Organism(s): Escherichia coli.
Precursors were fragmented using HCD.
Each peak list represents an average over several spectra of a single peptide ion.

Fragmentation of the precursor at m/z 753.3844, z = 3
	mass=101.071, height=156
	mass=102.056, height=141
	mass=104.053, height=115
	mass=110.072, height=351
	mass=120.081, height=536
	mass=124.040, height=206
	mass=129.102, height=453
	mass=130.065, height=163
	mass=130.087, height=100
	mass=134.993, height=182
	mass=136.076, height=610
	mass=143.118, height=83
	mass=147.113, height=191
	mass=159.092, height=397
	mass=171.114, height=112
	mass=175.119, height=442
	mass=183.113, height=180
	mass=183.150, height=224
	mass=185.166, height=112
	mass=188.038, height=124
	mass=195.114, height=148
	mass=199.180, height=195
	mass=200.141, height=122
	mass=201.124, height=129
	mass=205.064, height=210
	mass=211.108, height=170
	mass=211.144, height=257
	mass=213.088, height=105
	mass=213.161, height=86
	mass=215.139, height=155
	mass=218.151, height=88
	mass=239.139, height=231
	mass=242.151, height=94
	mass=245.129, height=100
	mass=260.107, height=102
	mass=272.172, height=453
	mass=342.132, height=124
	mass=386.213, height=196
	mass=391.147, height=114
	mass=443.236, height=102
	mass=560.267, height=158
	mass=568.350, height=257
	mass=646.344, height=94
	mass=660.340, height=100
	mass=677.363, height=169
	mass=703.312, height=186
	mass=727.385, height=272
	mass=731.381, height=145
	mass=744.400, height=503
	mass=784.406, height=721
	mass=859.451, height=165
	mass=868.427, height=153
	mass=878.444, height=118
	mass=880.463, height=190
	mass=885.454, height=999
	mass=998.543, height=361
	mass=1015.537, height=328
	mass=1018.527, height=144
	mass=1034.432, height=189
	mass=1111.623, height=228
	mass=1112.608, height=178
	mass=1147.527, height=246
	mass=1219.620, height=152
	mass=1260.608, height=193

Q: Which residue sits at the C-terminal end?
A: Arginine (R).

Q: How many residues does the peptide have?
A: Its length is 19 residues.

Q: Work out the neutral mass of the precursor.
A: 2257.131 Da [(m/z − 1.00728) × 3].

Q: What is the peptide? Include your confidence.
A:
#1 GM(ox)WVDDKWILITGNNLNPR (prob. 99%)

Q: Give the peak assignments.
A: 104.05 imm(M), 159.09 imm(W), 175.12 y(1), 205.06 b(2), 272.17 y(2), 386.21 y(3), 391.15 b(3), 443.24 y(8)++, 727.39 y(6), 784.41 y(7), 868.43 y(8)-NH3, 885.45 y(8), 998.54 y(9), 1034.43 b(8), 1111.62 y(10), 1112.61 y(10) 13C, 1147.53 b(9), 1260.61 b(10)

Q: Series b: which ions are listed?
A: b2, b3, b8, b9 and b10.